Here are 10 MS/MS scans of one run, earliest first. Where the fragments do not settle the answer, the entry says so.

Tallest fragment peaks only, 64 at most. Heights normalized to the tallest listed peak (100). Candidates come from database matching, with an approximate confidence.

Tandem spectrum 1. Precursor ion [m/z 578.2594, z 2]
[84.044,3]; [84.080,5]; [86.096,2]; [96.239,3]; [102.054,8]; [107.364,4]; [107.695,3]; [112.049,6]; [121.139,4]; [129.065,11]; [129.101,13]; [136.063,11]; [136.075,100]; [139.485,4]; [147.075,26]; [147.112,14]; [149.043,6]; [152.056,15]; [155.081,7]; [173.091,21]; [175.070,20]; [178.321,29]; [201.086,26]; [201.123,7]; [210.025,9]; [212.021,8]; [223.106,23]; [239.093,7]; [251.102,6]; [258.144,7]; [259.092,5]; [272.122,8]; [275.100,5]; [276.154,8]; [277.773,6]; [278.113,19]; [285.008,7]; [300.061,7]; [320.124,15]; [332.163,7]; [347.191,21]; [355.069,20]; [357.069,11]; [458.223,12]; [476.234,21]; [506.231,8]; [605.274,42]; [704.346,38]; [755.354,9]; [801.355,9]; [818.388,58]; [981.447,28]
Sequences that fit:
  SSYNVEEAEK, 99%
Fragment ions: y(1) at 147.112, y(2) at 276.154, y(3) at 347.191, y(4) at 476.234, y(5) at 605.274, y(6) at 704.346, y(7) at 818.388, y(8) at 981.447, b(2) at 175.070, y(1)-H2O at 129.101, y(2)-H2O at 258.144, y(4)-H2O at 458.223, y(7)-NH3 at 801.355, b(3)-H2O at 320.124, a(2) at 147.075, EA-CO internal at 173.091, EA internal at 201.086, SY-CO internal at 223.106, SY internal at 251.102, EE internal at 259.092, YN internal at 278.113, E-H2O immonium at 84.044, K-NH3 immonium at 84.080, E immonium at 102.054, Y immonium at 136.075

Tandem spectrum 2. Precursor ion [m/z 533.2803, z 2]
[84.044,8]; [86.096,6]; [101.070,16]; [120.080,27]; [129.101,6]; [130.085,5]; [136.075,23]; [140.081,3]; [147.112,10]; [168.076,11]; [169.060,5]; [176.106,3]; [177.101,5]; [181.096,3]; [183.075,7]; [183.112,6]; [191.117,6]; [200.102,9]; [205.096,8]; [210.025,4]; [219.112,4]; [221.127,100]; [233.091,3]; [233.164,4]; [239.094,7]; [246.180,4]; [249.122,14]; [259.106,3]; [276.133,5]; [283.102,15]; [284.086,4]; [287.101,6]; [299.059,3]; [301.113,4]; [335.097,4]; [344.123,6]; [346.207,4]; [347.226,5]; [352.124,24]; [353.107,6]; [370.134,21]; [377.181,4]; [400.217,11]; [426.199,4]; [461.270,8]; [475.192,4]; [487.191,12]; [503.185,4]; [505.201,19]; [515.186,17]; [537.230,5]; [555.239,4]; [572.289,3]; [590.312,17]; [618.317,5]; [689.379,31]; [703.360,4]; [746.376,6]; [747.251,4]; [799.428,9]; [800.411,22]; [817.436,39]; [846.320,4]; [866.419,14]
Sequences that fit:
  TFQVENTVK, 99%
Fragment ions: y(1) at 147.112, y(2) at 246.180, y(3) at 347.226, y(4) at 461.270, y(5) at 590.312, y(6) at 689.379, y(7) at 817.436, b(2) at 249.122, b(3) at 377.181, y(1)-H2O at 129.101, y(1)-NH3 at 130.085, y(7)-H2O at 799.428, y(7)-NH3 at 800.411, y(7)-H2O 2+ at 400.217, a(2) at 221.127, FQ internal at 276.133, E-H2O immonium at 84.044, Q immonium at 101.070, F immonium at 120.080

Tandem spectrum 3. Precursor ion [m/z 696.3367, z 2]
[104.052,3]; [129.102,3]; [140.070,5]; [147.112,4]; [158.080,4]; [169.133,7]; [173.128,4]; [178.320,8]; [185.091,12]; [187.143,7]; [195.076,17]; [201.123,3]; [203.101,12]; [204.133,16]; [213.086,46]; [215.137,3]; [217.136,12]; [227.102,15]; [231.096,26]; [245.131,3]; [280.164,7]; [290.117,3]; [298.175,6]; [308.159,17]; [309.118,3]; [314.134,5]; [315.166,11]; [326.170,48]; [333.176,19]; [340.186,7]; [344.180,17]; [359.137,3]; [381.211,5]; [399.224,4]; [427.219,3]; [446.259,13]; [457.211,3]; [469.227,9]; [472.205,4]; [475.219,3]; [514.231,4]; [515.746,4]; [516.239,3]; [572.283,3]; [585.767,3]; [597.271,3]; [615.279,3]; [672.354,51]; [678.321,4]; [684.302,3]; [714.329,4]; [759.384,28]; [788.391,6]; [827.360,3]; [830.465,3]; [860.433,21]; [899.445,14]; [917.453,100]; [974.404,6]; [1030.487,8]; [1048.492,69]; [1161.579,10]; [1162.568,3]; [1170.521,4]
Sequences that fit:
  ETIMGTSPEIEGK, 99%
Fragment ions: y(1) at 147.112, y(2) at 204.133, y(3) at 333.176, y(4) at 446.259, y(6) at 672.354, y(7) at 759.384, y(8) at 860.433, y(9) at 917.453, y(10) at 1048.492, y(11) at 1161.579, b(2) at 231.096, b(3) at 344.180, b(4) at 475.219, y(1)-H2O at 129.102, y(3)-H2O at 315.166, y(9)-H2O at 899.445, y(10)-H2O at 1030.487, y(10)-H2O 2+ at 515.746, y(10)-NH3 2+ at 516.239, y(11)-H2O 2+ at 572.283, b(2)-H2O at 213.086, b(3)-H2O at 326.170, b(4)-H2O at 457.211, b(5)-H2O at 514.231, b(6)-H2O at 615.279, b(11)-H2O at 1170.521, a(2) at 203.101, SP internal at 185.091, TI-CO internal at 187.143, TI internal at 215.137, IM-CO internal at 217.136, PE internal at 227.102, IM internal at 245.131, MGT internal at 290.117, SPE internal at 314.134, PEI internal at 340.186, SPEI internal at 427.219, PEIE internal at 469.227, M immonium at 104.052

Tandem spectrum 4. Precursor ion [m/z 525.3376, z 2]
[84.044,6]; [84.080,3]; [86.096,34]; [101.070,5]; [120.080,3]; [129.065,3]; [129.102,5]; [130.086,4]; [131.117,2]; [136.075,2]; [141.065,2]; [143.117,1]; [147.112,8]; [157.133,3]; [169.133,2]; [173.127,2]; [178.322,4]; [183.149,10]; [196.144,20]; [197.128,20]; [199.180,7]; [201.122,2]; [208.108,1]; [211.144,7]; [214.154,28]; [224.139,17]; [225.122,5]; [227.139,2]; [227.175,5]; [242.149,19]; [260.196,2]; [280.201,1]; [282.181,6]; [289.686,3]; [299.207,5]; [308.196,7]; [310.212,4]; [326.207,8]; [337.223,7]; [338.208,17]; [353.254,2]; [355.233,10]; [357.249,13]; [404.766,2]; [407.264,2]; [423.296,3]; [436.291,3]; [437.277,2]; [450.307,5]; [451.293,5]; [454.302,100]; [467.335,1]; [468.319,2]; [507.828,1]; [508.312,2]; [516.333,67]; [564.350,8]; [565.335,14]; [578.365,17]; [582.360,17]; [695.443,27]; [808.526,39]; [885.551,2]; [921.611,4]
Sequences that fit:
  QLLLQPPIK, 99%
Fragment ions: y(1) at 147.112, y(2) at 260.196, y(3) at 357.249, y(4) at 454.302, y(5) at 582.360, y(6) at 695.443, y(7) at 808.526, y(7) 2+ at 404.766, y(8) at 921.611, b(2) at 242.149, b(3) at 355.233, b(4) at 468.319, y(1)-H2O at 129.102, y(1)-NH3 at 130.086, y(4)-H2O at 436.291, y(4)-NH3 at 437.277, y(5)-NH3 at 565.335, b(2)-H2O at 224.139, b(2)-NH3 at 225.122, b(3)-H2O at 337.223, b(3)-NH3 at 338.208, b(4)-H2O at 450.307, b(4)-NH3 at 451.293, b(5)-H2O at 578.365, b(8)-H2O at 885.551, a(1) at 101.070, a(2) at 214.154, p-H2O 2+ at 516.333, PI-CO internal at 183.149, LL-CO internal at 199.180, PI internal at 211.144, LL internal at 227.175, PPI internal at 308.196, Q-NH3 immonium at 84.044, K-NH3 immonium at 84.080, L/I immonium at 86.096

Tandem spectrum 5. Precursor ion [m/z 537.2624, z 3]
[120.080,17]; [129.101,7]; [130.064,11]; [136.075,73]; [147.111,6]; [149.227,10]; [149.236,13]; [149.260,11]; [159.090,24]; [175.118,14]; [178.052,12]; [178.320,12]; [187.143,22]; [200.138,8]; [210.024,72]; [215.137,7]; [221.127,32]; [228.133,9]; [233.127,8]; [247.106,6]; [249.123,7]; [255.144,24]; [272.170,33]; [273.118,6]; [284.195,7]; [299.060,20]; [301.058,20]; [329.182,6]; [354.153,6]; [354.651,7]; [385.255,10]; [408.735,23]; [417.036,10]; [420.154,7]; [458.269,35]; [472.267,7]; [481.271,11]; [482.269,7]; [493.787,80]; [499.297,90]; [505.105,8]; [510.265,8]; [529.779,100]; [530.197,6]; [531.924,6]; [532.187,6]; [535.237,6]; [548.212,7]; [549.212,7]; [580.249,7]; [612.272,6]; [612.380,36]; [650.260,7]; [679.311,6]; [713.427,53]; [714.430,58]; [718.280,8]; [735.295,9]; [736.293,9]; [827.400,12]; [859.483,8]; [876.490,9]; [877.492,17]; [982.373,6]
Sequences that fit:
  TGNM[Oxidation]QWYTINLPR, 50%
  TGNM[Oxidation]QWYTLNLPR, 50%
I/L variants: identical fragment masses.
Fragment ions for the first candidate: y(1) at 175.118, y(2) at 272.170, y(3) at 385.255, y(4) at 499.297, y(5) at 612.380, y(6) at 713.427, y(7) at 876.490, b(3) at 273.118, b(4) at 420.154, b(5) at 548.212, y(2)-NH3 at 255.144, y(4)-NH3 at 482.269, b(5)-H2O at 530.197, TIN internal at 329.182, Y immonium at 136.075, W immonium at 159.090

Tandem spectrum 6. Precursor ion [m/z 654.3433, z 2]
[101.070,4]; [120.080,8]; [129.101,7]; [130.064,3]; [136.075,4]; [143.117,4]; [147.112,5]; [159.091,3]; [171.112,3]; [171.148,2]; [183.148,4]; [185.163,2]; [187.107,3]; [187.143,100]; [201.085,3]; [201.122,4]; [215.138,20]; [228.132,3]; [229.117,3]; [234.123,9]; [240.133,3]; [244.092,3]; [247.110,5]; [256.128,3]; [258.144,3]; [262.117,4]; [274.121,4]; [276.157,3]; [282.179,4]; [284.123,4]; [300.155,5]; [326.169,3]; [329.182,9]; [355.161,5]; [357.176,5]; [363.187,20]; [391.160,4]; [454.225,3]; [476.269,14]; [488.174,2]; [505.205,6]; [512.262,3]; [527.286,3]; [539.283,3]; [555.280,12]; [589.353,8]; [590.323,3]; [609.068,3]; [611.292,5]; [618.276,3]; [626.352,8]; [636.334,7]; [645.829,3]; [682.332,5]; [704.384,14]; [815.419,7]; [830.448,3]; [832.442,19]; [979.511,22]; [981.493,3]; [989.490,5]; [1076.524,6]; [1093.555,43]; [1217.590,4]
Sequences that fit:
  TLNFQDIISEK, 99%
Fragment ions: y(1) at 147.112, y(2) at 276.157, y(3) at 363.187, y(4) at 476.269, y(5) at 589.353, y(6) at 704.384, y(7) at 832.442, y(8) at 979.511, y(9) at 1093.555, b(2) at 215.138, b(3) at 329.182, y(1)-H2O at 129.101, y(2)-H2O at 258.144, y(7)-NH3 at 815.419, y(9)-NH3 at 1076.524, a(2) at 187.143, p-NH3 2+ at 645.829, IS internal at 201.122, LN internal at 228.132, DI internal at 229.117, NF-CO internal at 234.123, QD internal at 244.092, NF internal at 262.117, QDI internal at 357.176, FQD internal at 391.160, NFQD internal at 505.205, Q immonium at 101.070, F immonium at 120.080

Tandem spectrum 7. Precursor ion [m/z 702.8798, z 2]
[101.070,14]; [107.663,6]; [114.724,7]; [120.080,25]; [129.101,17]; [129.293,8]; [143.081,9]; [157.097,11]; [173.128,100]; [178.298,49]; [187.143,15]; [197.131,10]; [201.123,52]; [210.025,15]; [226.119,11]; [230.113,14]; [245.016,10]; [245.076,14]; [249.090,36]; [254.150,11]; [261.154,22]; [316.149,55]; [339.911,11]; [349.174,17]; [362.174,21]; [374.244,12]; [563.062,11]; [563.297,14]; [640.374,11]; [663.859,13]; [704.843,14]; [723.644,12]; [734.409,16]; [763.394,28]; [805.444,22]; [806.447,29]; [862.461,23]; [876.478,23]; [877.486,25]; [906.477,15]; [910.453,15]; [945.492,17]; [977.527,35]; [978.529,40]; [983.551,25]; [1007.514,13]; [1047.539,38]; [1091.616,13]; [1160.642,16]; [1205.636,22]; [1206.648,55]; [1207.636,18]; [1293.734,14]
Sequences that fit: not identified

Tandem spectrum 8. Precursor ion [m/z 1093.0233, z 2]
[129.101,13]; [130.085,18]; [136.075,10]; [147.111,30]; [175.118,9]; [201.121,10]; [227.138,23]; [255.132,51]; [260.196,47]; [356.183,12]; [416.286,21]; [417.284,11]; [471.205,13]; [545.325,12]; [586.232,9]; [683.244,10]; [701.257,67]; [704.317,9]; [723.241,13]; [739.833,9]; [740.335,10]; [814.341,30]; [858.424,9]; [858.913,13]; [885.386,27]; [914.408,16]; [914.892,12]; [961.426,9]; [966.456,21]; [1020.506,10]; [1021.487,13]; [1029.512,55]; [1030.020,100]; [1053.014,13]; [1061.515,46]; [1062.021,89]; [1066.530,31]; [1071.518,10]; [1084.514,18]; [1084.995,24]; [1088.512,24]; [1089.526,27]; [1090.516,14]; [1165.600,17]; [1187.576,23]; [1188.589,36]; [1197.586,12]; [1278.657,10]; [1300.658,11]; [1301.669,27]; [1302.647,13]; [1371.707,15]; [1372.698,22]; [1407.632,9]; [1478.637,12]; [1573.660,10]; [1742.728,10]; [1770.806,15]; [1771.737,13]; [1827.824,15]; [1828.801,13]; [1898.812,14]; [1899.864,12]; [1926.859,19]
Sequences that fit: not identified

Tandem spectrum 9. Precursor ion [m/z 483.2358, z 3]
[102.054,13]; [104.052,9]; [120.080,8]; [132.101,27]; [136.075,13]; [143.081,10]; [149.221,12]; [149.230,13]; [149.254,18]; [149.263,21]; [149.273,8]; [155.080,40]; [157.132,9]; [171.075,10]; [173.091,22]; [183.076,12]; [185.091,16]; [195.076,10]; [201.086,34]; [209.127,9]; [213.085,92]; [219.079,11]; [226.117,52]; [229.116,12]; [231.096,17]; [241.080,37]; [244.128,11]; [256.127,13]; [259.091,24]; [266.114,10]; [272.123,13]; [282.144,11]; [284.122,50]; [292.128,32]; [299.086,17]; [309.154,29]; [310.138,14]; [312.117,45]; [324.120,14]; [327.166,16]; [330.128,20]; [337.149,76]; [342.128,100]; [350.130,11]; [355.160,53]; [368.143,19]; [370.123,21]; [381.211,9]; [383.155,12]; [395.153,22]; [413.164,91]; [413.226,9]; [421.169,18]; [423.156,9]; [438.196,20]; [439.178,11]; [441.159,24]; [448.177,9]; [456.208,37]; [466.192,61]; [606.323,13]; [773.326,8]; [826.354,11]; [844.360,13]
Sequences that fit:
  AATEEAAEALIDML, 90%
Fragment ions: y(1) at 132.101, b(2) at 143.081, b(3) at 244.128, b(8) at 773.326, b(9) at 844.360, b(3)-H2O at 226.117, b(4)-H2O at 355.160, b(9)-H2O at 826.354, E immonium at 102.054, M immonium at 104.052

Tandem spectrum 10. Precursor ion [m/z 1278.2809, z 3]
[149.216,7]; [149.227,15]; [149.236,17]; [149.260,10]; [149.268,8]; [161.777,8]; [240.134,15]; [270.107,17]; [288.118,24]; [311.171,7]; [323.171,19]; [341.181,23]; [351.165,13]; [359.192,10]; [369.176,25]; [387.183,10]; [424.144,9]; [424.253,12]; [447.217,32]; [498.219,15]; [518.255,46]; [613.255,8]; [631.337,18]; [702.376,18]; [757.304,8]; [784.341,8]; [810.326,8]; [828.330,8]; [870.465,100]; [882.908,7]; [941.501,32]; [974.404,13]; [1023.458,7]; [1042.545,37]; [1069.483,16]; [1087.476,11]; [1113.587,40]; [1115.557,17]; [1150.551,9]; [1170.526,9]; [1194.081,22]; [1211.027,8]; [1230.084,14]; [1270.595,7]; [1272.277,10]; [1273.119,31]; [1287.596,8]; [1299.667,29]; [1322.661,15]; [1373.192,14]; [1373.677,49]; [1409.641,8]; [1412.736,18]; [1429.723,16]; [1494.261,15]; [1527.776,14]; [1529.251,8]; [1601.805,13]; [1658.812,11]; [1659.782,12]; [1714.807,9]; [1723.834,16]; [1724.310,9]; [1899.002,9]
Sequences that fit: unknown

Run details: Taxon: Methanococcus maripaludis. The study identifies proteins that interact with the nickel metallochaperones HypA and HypB in the methanogen Methanococcus maripaludis. Strep-tagged HypA or HypB was overexpressed in M. maripaludis and affinity purified, and co-purifying proteins were identified by LC-MS/MS. Strep-tagged bait proteins purified on Strep-Tactin resin; bait-containing fractions combined and processed (some as gel bands); LC-MS/MS on Orbitrap Fusion Lumos. Enzymatic digestion was performed using trypsin. Instrument: Orbitrap Fusion Lumos.